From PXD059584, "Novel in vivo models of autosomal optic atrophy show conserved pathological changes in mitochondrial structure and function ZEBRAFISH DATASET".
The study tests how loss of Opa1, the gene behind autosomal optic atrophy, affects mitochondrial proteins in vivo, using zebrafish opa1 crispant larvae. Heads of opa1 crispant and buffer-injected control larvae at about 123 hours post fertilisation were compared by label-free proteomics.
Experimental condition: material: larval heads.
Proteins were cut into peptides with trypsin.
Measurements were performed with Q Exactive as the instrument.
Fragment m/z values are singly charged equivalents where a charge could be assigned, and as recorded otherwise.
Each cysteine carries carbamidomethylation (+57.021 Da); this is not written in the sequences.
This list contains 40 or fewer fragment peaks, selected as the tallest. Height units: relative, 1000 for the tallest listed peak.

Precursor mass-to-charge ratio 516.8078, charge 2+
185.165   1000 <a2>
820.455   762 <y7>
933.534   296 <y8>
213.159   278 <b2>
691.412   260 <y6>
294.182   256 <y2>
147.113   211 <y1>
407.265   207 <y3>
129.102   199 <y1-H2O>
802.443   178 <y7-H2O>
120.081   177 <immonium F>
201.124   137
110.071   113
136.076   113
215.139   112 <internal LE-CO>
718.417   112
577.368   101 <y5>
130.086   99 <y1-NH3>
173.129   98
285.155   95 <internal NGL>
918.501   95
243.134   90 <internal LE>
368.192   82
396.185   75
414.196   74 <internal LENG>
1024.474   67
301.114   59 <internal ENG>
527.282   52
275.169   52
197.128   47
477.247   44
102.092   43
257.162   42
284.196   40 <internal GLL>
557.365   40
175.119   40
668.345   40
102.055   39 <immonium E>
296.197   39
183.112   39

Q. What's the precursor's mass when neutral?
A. 1031.601 Da. Working: subtract the proton mass 1.00728 from the m/z, then multiply by 2.

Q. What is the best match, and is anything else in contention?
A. VLENGLLFK
Match confidence: very high
Other contenders: none close

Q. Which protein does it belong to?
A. Glycerol-3-phosphate dehydrogenase 1-like protein (gpd1l, Q5XIZ6), residues 171 to 179.

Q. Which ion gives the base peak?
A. For m/z 185.165, the assignment is a2: the first 2 residues (VL), charge 1+, minus CO.